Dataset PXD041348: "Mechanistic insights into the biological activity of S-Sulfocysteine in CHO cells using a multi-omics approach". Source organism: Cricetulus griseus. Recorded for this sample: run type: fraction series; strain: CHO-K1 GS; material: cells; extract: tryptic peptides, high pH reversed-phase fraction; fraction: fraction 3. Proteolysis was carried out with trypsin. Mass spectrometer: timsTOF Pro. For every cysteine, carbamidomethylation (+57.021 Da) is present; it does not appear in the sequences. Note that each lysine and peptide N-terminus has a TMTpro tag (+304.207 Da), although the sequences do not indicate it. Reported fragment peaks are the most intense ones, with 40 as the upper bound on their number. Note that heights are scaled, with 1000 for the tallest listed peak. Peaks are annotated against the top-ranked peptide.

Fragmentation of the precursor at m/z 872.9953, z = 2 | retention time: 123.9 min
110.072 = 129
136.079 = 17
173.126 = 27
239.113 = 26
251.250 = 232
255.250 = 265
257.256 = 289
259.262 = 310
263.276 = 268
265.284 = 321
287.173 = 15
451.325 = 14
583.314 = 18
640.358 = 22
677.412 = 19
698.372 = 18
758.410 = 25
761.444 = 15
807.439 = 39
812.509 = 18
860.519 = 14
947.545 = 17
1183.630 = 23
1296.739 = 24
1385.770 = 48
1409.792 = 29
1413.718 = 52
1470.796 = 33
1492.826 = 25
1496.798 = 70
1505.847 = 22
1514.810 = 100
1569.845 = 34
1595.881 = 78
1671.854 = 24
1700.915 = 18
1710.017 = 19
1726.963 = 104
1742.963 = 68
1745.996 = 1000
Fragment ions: 761.444 = b5, 860.519 = b6 +V, 947.545 = b7 +S, 1514.810 = b12, 807.439 = b13++ +V, 698.372 = b11-H2O++, 1496.798 = b12-H2O, 1595.881 = b13-H2O, 110.072 = immonium H
Best candidate: ISNAAVSITDHTVL
Chance of being right: 75%
Precursor neutral mass: 1743.976 Da